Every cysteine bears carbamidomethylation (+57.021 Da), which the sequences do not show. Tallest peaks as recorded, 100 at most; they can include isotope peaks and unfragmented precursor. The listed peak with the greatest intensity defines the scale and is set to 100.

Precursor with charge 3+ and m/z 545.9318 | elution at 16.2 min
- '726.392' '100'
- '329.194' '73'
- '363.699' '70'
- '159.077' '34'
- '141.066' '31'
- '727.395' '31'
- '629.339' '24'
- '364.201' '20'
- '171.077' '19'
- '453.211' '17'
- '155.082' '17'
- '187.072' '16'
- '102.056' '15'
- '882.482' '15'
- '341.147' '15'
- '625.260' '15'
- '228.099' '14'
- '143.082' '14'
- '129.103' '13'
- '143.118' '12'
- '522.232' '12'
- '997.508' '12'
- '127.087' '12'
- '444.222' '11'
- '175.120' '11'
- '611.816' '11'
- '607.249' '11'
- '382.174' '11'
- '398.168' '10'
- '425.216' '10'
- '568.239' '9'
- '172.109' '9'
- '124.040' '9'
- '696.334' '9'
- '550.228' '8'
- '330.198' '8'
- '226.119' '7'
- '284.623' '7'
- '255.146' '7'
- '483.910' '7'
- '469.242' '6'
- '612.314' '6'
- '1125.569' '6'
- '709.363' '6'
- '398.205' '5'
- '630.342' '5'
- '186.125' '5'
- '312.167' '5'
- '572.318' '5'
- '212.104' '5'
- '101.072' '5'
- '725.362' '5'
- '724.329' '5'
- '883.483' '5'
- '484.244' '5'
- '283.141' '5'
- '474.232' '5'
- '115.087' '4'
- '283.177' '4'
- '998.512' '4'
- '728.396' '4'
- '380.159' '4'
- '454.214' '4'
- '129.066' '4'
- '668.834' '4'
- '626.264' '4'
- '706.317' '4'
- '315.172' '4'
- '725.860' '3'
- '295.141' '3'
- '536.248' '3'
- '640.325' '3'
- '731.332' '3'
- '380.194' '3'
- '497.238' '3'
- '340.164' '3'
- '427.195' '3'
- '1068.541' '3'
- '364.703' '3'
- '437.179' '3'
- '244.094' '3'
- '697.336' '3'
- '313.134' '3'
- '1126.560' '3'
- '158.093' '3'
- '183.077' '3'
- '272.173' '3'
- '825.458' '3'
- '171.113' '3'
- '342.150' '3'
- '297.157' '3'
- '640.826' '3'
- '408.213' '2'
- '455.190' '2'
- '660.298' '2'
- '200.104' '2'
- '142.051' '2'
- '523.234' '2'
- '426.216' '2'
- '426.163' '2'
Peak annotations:
175.120  y1 +R
272.173  y2 +P
329.194  y3 +G
444.222  y4 +D
572.318  y5 +K
629.339  y6 +G
315.172  y6 2+
726.392  y7 +P
363.699  y7 2+
825.458  y8 +V
882.482  y9 +G
997.508  y10 +D
1068.541  y11 +A
1125.569  y12 +G
611.816  y13 2+ +P
640.325  y14 2+ +G
668.834  y15 2+ +G
725.362  y16 2+ +P[+15.9949]
483.910  y16 3+
187.072  b2 +GE
568.239  b7
731.332  b17 2+
158.093  y1-NH3
255.146  y2-NH3
312.167  y3-NH3
427.195  y4-NH3
709.363  y7-NH3
550.228  b7-H2O
159.077  a2
101.072  internal-GA-CO
127.087  internal-GP-CO
129.066  internal-GA
143.082  internal-P[+15.9949]G-CO
155.082  internal-GP
171.077  internal-P[+15.9949]G
186.125  internal-GK
212.104  internal-GGP
226.119  internal-PGA
228.099  internal-P[+15.9949]GG
244.094  internal-GAD
283.141  internal-GPGA
283.177  internal-PGK
341.147  internal-PGAD
382.174  internal-P[+15.9949]GGPG
398.168  internal-PGADG
398.205  internal-PGKD
453.211  internal-P[+15.9949]GGPGA
497.238  internal-PGADGV
102.056  Imm-E
330.198  y3 iso1
342.150  internal-PGAD iso1
364.201  y7 2+ iso1
364.703  y7 2+ iso2
454.214  internal-P[+15.9949]GGPGA iso1
484.244  y16 3+ iso1
612.314  y13 2+ iso1
630.342  y6 iso1
640.826  y14 2+ iso1
725.860  y16 2+ iso1
727.395  y7 iso1
728.396  y7 iso2
883.483  y9 iso1
998.512  y10 iso1
Suggested sequence: GEP[+15.9949]GGPGADGVPGKDGPR
Conf.: fairly confident
Chemical formula: C67H106N22O26
Organism: Homo sapiens
Observed mass: 1634.774 Da

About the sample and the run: In terms of species, the sample is from Homo sapiens. Sample details: material: articular cartilage; extract: superficial zone. Enzyme used for proteolysis: trypsin. MS used: Q Exactive.